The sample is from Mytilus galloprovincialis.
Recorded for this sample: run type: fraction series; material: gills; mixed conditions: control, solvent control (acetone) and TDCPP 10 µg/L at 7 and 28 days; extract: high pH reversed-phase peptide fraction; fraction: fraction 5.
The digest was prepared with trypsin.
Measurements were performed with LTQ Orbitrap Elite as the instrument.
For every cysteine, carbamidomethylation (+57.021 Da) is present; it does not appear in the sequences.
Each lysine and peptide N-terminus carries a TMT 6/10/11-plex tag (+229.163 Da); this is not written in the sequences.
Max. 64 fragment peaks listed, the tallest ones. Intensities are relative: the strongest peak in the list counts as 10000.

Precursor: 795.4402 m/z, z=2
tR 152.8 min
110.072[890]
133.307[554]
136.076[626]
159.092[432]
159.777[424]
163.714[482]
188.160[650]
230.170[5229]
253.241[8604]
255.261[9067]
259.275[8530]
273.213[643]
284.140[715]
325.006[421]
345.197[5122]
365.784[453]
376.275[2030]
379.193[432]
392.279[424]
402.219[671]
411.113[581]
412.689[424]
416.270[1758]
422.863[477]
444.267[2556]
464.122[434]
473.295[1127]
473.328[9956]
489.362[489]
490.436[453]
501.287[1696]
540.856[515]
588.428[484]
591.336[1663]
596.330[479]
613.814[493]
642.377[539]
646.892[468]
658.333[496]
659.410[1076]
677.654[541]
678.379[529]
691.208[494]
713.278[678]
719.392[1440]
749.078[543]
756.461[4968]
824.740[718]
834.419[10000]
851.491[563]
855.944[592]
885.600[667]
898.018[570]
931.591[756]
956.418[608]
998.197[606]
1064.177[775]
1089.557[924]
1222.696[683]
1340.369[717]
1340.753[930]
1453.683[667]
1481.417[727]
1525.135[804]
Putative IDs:
  DVFQDPWPK, 99%
Modifications: only the fixed ones
Elemental formula: C70[13C]8H114N14[15N]2O19
Calculated monoisotopic mass: 1588.8655 Da
Mass error: +0.2 ppm
Share of listed intensity explained: 46%
Cleavages seen: 8 of 8
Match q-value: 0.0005
Source protein: Uncharacterized protein (MGAL_10B070356, A0A8B6F9E0)
Taxon: Mytilus galloprovincialis
Measured neutral mass: 1588.866 Da
Peak labels: W immonium at 159.09; cleaved tag at 230.17; PW internal at 284.14; b1 at 345.20; y1 at 376.28; a2 at 416.27; b2 at 444.27; y2 at 473.33; b3 at 591.34; y3-NH3 at 642.38; y3 at 659.41; b4 at 719.39; y4 at 756.46; b5 at 834.42